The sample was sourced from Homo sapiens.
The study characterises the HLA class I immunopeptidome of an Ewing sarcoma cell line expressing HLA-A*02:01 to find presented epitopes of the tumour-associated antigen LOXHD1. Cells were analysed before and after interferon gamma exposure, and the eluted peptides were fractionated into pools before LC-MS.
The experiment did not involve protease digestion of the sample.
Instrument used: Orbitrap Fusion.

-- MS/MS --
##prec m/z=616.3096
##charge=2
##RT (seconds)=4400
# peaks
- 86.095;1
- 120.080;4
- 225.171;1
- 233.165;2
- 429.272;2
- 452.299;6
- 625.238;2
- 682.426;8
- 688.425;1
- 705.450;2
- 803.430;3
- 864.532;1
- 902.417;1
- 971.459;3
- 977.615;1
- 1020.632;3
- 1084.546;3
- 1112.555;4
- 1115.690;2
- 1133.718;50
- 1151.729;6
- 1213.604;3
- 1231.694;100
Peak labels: 86.095 imm(L/I), 120.080 imm(F), 233.165 a(2), 902.417 b(7), 971.459 y(8), 1084.546 y(9), 1112.555 b(9)
Putative peptide: FLQNFHDPLT - 90%
Modified residues: none
Error: +1.1 ppm
Bond coverage: 4 of 9
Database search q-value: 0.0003
Source protein: Probable ribonuclease ZC3H12C (ZC3H12C, Q9C0D7)
Position in protein: 676-685
Order not fixed by the main ion series: Q3-D7, P8-L9